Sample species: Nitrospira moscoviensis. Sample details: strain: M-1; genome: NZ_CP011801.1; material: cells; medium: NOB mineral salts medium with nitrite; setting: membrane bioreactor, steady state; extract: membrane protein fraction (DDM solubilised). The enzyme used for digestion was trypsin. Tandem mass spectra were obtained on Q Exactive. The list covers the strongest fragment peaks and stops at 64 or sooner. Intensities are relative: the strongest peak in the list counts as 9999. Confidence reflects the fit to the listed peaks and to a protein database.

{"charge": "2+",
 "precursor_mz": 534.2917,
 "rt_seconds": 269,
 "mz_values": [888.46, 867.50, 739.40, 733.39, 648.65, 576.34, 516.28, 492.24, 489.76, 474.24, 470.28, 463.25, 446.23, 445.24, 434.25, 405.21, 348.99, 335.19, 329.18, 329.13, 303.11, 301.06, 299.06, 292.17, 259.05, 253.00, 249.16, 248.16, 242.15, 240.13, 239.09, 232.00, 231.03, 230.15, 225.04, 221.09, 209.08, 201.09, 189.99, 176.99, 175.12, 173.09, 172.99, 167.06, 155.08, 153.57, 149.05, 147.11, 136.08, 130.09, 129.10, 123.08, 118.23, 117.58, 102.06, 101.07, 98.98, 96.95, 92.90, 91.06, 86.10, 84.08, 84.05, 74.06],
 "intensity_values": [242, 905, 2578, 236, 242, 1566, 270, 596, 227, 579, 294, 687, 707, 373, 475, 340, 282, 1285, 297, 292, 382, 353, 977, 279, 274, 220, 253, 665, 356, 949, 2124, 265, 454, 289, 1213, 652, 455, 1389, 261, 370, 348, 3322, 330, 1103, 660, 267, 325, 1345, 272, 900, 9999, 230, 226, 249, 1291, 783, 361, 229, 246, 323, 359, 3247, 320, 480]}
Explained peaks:
74.06 imm T
84.05 imm E-H2O
84.08 imm K-NH3
86.10 imm L/I
101.07 imm Q
102.06 imm E
129.10 y1-H2O
130.09 y1-NH3
136.08 imm Y
147.11 y1
173.09 a2
201.09 b2
230.15 y2-H2O
248.16 y2
329.18 b3
335.19 y3
405.21 YLQ internal
434.25 y7++
445.24 y4-H2O
446.23 y4-NH3
463.25 y4
474.24 b4-H2O
489.76 y8-H2O++
492.24 b4
576.34 y5
733.39 b6
739.40 y6
867.50 y7
Interpretation: AEKYLQSTK (confidence 99%)
Formula: C47H78N12O16
Theoretical neutral mass: 1066.5659 Da
Mass error: +2.8 ppm
Intensity explained: 68%
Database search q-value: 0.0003
Source protein: Glutamine synthetase (glnA, A0A0K2G9R8)
Observed mass: 1066.569 Da